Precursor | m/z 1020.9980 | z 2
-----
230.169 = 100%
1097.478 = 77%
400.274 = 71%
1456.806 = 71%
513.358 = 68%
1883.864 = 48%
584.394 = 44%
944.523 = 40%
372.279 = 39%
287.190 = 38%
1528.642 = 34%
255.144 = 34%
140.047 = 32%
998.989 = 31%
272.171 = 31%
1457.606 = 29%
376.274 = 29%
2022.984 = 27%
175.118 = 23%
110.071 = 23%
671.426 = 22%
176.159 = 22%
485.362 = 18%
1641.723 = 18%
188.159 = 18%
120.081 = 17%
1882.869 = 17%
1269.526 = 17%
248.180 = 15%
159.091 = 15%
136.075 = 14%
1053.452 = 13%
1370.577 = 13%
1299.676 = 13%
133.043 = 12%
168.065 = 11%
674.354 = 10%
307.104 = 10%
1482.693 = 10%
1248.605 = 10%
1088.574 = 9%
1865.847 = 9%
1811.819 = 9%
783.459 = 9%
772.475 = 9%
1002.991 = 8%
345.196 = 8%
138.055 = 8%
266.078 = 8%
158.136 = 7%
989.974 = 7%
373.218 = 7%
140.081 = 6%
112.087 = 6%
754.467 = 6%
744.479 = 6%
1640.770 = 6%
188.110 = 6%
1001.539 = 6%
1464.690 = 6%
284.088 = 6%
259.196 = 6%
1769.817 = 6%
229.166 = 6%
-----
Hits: {"[+229.1629]-GLLASTGDGSC[+57.0215]FSWTPR": "90%"}
Formula: C86[13C]4H138N23[15N]O28S; Monoisotopic mass: 2039.9938 Da; Precursor mass error: -6.0 ppm; Bonds covered: 14 of 16; Protein match: Proteasomal ATPase-associated factor 1 (NEMVEDRAFT_v1g88941, A7RPH0); Order not fixed by the main ion series: G7-D8, F12-S13
What each peak is:
* 112.087 = Imm-R-17
* 120.081 = Imm-F
* 133.043 = Imm-C(cam)
* 159.091 = Imm-W
* 175.118 = y1
* 230.169 = intact tag
* 255.144 = y2-17
* 259.196 = a1
* 272.171 = y2
* 287.190 = b1
* 372.279 = a2
* 373.218 = y3
* 400.274 = b2
* 485.362 = a3
* 513.358 = b3
* 584.394 = b4
* 671.426 = b5
* 744.479 = a6
* 754.467 = b6-18
* 772.475 = b6
* 944.523 = b8
* 1001.539 = b9
* 1088.574 = b10
* 1097.478 = y9
* 1248.605 = b11
* 1269.526 = y11
* 1370.577 = y12
* 1457.606 = y13
* 1464.690 = b13-18
* 1482.693 = b13
* 1528.642 = y14
* 1641.723 = y15
* 1769.817 = b15

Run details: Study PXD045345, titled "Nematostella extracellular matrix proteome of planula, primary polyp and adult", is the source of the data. In terms of species, the sample is from Nematostella vectensis. Conditions of this sample: material: decellularized mesoglea (extracellular matrix). The protease used was trypsin. Spectra from Q Exactive.